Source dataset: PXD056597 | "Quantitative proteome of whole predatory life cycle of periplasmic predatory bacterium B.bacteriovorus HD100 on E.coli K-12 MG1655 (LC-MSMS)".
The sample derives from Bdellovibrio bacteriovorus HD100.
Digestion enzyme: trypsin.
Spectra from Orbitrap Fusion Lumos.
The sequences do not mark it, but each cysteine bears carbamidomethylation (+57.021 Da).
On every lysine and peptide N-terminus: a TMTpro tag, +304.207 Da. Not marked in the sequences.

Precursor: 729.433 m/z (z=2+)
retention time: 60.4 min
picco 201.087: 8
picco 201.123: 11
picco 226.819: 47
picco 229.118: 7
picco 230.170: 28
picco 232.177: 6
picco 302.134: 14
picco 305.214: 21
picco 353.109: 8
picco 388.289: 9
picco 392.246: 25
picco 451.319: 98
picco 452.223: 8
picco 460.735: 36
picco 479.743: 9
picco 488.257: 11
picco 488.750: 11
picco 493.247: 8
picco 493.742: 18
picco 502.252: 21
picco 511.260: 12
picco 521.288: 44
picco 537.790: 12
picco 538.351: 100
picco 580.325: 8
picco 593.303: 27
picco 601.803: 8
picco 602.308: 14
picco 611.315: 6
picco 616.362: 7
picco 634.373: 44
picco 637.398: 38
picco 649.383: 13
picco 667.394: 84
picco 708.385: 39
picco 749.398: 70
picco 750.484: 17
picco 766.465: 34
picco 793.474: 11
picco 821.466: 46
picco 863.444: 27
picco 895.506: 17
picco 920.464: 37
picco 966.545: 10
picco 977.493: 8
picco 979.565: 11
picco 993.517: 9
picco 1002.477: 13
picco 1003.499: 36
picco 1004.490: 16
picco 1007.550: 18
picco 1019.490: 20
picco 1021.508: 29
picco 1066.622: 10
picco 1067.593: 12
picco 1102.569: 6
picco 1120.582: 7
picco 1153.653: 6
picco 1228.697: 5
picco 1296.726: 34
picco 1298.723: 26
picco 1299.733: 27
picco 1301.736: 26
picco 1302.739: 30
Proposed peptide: SSTQLWK
Estimated probability: 0.98
Could also be: nothing close
Bonds covered: 5 of 6
Protein match: Replication restart protein PriA (priA, Q6MGZ0)
Location: 2-8
Taxon: Bdellovibrio bacteriovorus
Neutral mass: 1456.851 Da
Order taken from the database: S2-T3
Fragment assignments:
picco 201.087: 8 (none)
picco 201.123: 11 (none)
picco 226.819: 47 (none)
picco 229.118: 7 (none)
picco 230.170: 28 (none)
picco 232.177: 6 (none)
picco 302.134: 14 (none)
picco 305.214: 21 (tag ion)
picco 353.109: 8 (none)
picco 388.289: 9 (none)
picco 392.246: 25 (b_1)
picco 451.319: 98 (y_1)
picco 452.223: 8 (none)
picco 460.735: 36 (none)
picco 479.743: 9 (none)
picco 488.257: 11 (none)
picco 488.750: 11 (none)
picco 493.247: 8 (none)
picco 493.742: 18 (none)
picco 502.252: 21 (none)
picco 511.260: 12 (none)
picco 521.288: 44 (none)
picco 537.790: 12 (none)
picco 538.351: 100 (none)
picco 580.325: 8 (b_3)
picco 593.303: 27 (none)
picco 601.803: 8 (none)
picco 602.308: 14 (none)
picco 611.315: 6 (none)
picco 616.362: 7 (none)
picco 634.373: 44 (none)
picco 637.398: 38 (y_2)
picco 649.383: 13 (none)
picco 667.394: 84 (none)
picco 708.385: 39 (b_4)
picco 749.398: 70 (none)
picco 750.484: 17 (y_3)
picco 766.465: 34 (none)
picco 793.474: 11 (a_5)
picco 821.466: 46 (b_5)
picco 863.444: 27 (none)
picco 895.506: 17 (none)
picco 920.464: 37 (none)
picco 966.545: 10 (none)
picco 977.493: 8 (none)
picco 979.565: 11 (none)
picco 993.517: 9 (none)
picco 1002.477: 13 (none)
picco 1003.499: 36 (none)
picco 1004.490: 16 (none)
picco 1007.550: 18 (b_6)
picco 1019.490: 20 (none)
picco 1021.508: 29 (none)
picco 1066.622: 10 (y_6)
picco 1067.593: 12 (none)
picco 1102.569: 6 (none)
picco 1120.582: 7 (none)
picco 1153.653: 6 (none)
picco 1228.697: 5 (none)
picco 1296.726: 34 (none)
picco 1298.723: 26 (none)
picco 1299.733: 27 (none)
picco 1301.736: 26 (none)
picco 1302.739: 30 (none)
Probable co-eluting peptide: SELDNGTVTAEVESK (3+), giving b_2 521.288, y_2 538.351, b_3 634.373, y_3 667.394, b_4 749.398, y_4 766.465, b_5 863.444, y_5 895.506, b_6 920.464, y_6 966.545, b_7 1021.508, y_7 1067.593, b_8 1120.582